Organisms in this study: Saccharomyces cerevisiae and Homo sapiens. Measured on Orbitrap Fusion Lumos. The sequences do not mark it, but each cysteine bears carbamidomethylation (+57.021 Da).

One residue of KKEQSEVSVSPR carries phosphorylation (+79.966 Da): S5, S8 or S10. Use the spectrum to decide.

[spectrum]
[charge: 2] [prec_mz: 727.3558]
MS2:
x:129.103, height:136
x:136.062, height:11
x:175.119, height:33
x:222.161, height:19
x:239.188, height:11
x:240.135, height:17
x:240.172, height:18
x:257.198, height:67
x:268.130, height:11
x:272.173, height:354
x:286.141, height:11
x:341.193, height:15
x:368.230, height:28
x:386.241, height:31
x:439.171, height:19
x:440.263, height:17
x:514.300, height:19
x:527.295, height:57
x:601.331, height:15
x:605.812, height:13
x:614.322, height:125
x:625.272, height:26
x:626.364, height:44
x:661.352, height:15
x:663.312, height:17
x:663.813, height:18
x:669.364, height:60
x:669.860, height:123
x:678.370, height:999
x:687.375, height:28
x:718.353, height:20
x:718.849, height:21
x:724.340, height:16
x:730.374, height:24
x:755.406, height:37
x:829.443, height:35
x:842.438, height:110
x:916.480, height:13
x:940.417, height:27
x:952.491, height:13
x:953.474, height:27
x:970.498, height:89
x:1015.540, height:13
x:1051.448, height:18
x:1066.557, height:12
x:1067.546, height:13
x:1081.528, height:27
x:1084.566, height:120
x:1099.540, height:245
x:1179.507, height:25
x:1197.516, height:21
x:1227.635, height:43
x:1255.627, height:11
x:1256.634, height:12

y3 at 439.171, b8 at 916.480 and b9 at 1015.540 can be matched with the modification on S10, but not with it on S8. On the basis of y5 at 625.272, b6 at 730.374 and b7 at 829.443, the site that fits is S10, not S5. The modification is placed on S10, which gives KKEQSEVSVS[Phospho]PR.

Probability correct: 0.99
Annotated peaks: 678.370 -> precursor-H3PO4^2; 272.173 -> y2; 1099.540 -> y10-H3PO4; 614.322 -> y11-H3PO4^2; 1084.566 -> b10-H3PO4; 842.438 -> y8-H3PO4; 970.498 -> y9-H3PO4; 257.198 -> b2; 527.295 -> y5-H3PO4; 626.364 -> y6-H3PO4; 1227.635 -> y11-H3PO4; 755.406 -> y7-H3PO4; 829.443 -> b7; 175.119 -> y1; 386.241 -> b3; 368.230 -> b3-H2O; 940.417 -> y8; 625.272 -> y5; 1179.507 -> y10-H2O; 730.374 -> b6; 1197.516 -> y10; 718.849 -> precursor-NH3^2; 718.353 -> precursor-H2O^2; 514.300 -> b4; 439.171 -> y3; 663.813 -> y11^2 M+1; 1051.448 -> y9-NH3; 240.172 -> b2-NH3; 440.263 -> y4-H3PO4; 663.312 -> y11^2; 724.340 -> y6; 341.193 -> y3-H3PO4; 601.331 -> b5; 1015.540 -> b9; 916.480 -> b8; 239.188 -> b2-H2O